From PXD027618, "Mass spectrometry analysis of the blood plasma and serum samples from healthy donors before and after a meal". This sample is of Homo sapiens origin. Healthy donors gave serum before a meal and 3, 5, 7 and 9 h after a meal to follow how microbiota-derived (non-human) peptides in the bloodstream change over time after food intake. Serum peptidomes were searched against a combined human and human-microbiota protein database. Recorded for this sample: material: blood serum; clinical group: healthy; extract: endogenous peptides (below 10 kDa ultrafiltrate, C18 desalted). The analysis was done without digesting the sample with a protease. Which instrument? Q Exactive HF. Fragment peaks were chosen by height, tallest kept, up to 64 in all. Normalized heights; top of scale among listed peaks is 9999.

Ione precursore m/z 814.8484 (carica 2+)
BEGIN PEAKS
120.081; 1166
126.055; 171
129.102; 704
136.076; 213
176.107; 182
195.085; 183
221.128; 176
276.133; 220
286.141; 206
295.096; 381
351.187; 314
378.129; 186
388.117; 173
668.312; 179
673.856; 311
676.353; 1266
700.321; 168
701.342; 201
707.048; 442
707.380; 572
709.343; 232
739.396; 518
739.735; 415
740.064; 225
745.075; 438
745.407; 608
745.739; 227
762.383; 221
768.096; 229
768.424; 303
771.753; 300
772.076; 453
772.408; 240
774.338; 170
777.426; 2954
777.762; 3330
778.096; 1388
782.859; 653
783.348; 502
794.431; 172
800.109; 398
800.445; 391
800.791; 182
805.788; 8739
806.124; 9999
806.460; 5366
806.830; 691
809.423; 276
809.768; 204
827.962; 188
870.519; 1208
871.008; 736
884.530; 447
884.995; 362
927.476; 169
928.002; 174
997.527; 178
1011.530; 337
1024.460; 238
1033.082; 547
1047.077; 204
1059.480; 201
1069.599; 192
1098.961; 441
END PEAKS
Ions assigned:
295.096  y2 +M(ox)E
378.129  b3 +DDF
762.383  b6 +QKK
1059.480  b8-NH3
782.859  precursor-CH4SO^2
120.081  Imm-F
783.348  precursor-CH4SO^2 isotope
Best hit: DDFQKKWQEEM(ox)E, 0.90
Molecular formula: C70H101N17O26S
Theoretical neutral mass: 1627.6824 Da
Cleavages seen: 3 of 11
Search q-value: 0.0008
Source protein: Apolipoprotein A-I (APOA1, P02647)
Organism: Homo sapiens
Residues the ladder does not order: D1-F3, Q4-K6, W7-E10, M11-E12